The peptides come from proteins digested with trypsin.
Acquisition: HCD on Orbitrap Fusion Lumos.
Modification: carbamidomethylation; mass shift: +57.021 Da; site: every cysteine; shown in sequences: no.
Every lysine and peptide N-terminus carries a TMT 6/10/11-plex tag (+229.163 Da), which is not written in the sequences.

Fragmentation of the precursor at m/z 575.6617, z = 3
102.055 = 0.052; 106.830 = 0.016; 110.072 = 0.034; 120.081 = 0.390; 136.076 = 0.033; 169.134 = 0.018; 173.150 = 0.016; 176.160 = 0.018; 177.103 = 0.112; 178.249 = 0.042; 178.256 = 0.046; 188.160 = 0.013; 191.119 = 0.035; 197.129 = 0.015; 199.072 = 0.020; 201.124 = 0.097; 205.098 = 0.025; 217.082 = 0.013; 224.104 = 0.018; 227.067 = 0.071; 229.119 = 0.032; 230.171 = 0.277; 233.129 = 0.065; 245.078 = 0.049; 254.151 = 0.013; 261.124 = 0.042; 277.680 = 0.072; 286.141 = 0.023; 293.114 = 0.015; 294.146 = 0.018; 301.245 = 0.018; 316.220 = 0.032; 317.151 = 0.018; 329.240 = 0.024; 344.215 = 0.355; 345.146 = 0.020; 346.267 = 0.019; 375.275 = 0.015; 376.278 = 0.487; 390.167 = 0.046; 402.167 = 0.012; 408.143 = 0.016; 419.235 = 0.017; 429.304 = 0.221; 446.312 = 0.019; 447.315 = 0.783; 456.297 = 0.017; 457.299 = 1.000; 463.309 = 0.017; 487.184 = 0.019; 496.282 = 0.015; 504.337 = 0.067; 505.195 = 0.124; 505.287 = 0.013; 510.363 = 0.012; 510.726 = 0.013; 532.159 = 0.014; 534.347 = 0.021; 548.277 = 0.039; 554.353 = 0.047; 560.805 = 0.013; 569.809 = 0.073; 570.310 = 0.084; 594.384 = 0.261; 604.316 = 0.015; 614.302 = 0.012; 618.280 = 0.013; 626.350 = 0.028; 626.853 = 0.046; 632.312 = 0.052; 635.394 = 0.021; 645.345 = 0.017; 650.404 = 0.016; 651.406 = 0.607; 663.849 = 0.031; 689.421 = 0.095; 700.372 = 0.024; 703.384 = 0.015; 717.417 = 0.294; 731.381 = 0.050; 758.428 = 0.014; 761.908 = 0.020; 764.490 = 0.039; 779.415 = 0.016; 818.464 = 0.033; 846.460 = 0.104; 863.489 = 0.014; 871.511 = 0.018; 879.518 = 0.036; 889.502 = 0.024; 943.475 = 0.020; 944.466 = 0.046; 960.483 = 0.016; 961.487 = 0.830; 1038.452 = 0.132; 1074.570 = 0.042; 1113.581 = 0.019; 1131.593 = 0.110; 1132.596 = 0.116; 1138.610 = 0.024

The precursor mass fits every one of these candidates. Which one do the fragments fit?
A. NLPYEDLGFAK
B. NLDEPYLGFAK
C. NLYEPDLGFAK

Option A. b and y ions that find a matching peak: 14 for A, 10 for B and 12 for C.

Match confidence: 0.99
Assignments:
b2 457.299
b6 961.487
y2 447.315
y4 651.406
y1 376.278
F immonium 120.081
b1 344.215
b4 717.417
tag ion 230.171
y3 594.384
a2 429.304
PYED internal 505.195
b8 isotope 1132.596
GF-CO internal 177.103
b8 1131.593
b5 846.460
DL-CO internal 201.124
a4 689.421
ED-H2O internal 227.067
PY-CO internal 233.129
E immonium 102.055
ED internal 245.078
b3 554.353
PYE internal 390.167
b6-NH3 944.466
PY internal 261.124
b7 1074.570
y5 764.490
y6 879.518
a5 818.464
Y immonium 136.076
a1 316.220
DL internal 229.119
GF internal 205.098
DLG internal 286.141
b6-H2O 943.475
b8-H2O 1113.581
YED internal 408.143
YE internal 293.114
PYEDL internal 618.280
ED-CO internal 217.082